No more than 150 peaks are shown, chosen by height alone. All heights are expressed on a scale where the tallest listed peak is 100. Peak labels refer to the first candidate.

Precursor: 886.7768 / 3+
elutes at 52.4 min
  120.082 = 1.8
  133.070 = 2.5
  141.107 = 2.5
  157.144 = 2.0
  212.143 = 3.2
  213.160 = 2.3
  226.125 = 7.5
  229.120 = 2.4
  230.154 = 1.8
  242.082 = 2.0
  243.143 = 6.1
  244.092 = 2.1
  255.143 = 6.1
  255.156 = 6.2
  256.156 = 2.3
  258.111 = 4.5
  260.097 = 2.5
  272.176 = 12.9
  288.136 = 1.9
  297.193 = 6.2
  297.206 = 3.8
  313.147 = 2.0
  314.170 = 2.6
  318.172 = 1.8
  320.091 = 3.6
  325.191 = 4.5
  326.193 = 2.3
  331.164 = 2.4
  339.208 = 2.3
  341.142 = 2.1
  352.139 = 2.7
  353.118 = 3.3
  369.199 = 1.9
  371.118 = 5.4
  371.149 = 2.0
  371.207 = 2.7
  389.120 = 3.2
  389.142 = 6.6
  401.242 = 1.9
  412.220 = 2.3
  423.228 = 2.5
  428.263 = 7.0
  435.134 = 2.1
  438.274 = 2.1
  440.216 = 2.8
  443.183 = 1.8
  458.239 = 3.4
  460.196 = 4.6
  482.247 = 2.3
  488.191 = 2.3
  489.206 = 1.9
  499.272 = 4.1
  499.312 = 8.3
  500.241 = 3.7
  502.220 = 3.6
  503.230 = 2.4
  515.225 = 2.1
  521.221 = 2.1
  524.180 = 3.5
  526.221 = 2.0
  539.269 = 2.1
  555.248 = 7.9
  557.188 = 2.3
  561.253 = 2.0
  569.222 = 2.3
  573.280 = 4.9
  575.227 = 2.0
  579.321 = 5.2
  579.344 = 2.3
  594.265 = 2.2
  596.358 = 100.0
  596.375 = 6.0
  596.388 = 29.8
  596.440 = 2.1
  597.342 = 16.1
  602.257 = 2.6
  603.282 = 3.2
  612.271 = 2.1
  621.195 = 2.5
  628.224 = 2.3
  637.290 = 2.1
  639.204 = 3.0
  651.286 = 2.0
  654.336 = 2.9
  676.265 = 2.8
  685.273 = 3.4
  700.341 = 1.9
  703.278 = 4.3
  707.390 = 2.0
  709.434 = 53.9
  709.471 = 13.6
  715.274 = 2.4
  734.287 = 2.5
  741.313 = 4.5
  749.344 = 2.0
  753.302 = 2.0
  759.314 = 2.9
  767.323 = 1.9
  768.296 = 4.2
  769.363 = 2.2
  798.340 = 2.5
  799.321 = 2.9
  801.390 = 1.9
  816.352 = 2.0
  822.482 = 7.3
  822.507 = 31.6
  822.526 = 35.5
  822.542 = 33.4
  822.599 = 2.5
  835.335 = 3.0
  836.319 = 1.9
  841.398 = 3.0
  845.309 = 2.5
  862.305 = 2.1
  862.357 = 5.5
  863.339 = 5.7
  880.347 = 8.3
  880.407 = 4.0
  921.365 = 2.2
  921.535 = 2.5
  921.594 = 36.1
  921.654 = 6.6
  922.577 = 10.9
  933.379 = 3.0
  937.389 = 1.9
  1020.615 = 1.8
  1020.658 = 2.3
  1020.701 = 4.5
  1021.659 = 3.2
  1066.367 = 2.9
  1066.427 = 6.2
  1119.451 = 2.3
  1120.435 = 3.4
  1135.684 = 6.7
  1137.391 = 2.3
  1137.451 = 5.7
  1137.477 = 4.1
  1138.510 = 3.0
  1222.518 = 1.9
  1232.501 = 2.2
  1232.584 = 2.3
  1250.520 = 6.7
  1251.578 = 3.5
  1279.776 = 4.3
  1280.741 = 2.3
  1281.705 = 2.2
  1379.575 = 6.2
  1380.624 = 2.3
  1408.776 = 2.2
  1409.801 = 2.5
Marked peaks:
- y6, 596.358
- y7, 709.434
- y9, 921.594
- y8, 822.526
- y2, 272.176
- y5, 499.312
- b8, 880.347
- y4, 428.263
- y11, 1135.684
- b12, 1250.520
- b10, 1066.427
- b13, 1379.575
- y2-NH3, 255.143
- b11, 1137.451
- b8-NH3, 863.339
- b8-H2O, 862.357
- y6-NH3, 579.321
- int. PAGV, 325.191
- int. GEA, 258.111
- y13, 1279.776
- b7-CH4SO, 703.278
- int. M(ox)GD, 320.091
- b5, 524.180
- b11-NH3, 1120.435
- b6, 639.204
- b3, 352.139
- int. EAL, 314.170
- y14 isotope, 1409.801
- b6-H2O, 621.195
- int. IPAG, 339.208
- y10, 1020.658
- b11-H2O, 1119.451
- int. VI, 213.160
- y14, 1408.776
- b12-H2O, 1232.501
- int. DQ, 244.092
- b8-CH4SO, 816.352
- b9, 937.389
- b3-CH4SO, 288.136
- imm. F, 120.082
Plausible peptides:
- GFM(ox)GDDQLGEALEGSDVVIIPAGVPR - 99%
Share of listed intensity explained: 46%; Bonds covered: 18 of 25; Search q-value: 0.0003; Precursor neutral mass: 2657.309 Da; Residues whose order the peaks leave open: G1-M3, G4-D5, Q7-L8, G14-S15, G23-V24, P25-R26

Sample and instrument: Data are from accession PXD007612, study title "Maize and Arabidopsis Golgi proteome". Species in the dataset: Arabidopsis thaliana and Zea mays. Sucrose-gradient flotation centrifugation of membranes, optional free-flow electrophoresis fractionation, acetone precipitation, overnight trypsin digestion; nanoLC on C18 ChromXP trap and analytical columns (120 min) coupled to a TripleTOF 5600 plus. The proteins were cleaved with trypsin. The measurements were made on TripleTOF 5600.